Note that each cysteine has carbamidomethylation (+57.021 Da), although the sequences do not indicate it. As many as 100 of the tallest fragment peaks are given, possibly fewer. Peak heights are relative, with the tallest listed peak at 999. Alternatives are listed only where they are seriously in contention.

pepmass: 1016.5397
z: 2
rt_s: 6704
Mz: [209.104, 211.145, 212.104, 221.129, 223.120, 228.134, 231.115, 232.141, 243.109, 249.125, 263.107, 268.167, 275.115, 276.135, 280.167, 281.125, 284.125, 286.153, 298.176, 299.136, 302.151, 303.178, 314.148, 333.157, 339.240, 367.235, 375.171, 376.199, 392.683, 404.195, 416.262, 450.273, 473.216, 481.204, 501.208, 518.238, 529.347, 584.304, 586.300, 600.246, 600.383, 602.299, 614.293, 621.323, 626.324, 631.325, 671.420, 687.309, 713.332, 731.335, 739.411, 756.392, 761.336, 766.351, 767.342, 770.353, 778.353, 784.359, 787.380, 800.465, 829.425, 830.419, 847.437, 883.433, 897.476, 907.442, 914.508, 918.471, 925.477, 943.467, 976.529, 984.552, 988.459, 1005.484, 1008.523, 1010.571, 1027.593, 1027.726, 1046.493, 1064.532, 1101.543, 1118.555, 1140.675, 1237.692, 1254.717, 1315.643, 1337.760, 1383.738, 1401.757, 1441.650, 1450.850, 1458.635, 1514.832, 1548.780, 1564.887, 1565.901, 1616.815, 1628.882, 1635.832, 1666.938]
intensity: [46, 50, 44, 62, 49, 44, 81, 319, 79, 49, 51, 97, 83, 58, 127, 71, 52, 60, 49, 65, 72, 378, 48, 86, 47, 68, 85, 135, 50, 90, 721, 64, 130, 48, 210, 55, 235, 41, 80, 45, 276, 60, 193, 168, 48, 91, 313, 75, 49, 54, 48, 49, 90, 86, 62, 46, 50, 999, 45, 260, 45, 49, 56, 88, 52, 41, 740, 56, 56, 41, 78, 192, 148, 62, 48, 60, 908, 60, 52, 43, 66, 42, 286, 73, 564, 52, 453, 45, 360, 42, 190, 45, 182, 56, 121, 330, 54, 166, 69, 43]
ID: GFAGANLM(+15.99)NLLNEAAILAGR (confidence 99%)
Monoisotopic mass: 2031.0571 Da
Intensity explained: 61%
Species: Chlamydomonas reinhardtii
Measured neutral mass: 2031.065 Da
Cleavage: one end was not made by the enzyme
Order not fixed by the main ion series: G1-A3, G19-R20
Assignments: 228.134 -> internal NL | 232.141 -> y_2 | 243.109 -> internal GAN | 276.135 -> b_3 | 286.153 -> y_3-NH3 | 303.178 -> y_3 | 314.148 -> internal AGAN | 333.157 -> b_4 | 375.171 -> internal NLM(+15.99) | 376.199 -> a_5 | 404.195 -> b_5 | 416.262 -> y_4 | 501.208 -> b_6-NH3 | 518.238 -> b_6 | 529.347 -> y_5 | 600.383 -> y_6 | 614.293 -> b_7-NH3 | 631.325 -> b_7 | 671.420 -> y_7 | 761.336 -> b_8-NH3 | 778.353 -> b_8 | 800.465 -> y_8 | 897.476 -> y_9-NH3 | 914.508 -> y_9 | 988.459 -> b_10-NH3 | 1005.484 -> b_10 | 1010.571 -> y_10-NH3 | 1027.593 -> y_10 | 1101.543 -> b_11-NH3 | 1140.675 -> y_11 | 1237.692 -> y_12-NH3 | 1254.717 -> y_12 | 1337.760 -> y_13-CH4SO | 1383.738 -> y_13-H2O | 1401.757 -> y_13 | 1514.832 -> y_14 | 1564.887 -> y_15-CH4SO | 1616.815 -> b_16 | 1628.882 -> y_15

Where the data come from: The analysed material came from Chlamydomonas reinhardtii. Proteolysis was carried out with trypsin. Instrument of acquisition: Orbitrap Exploris 480.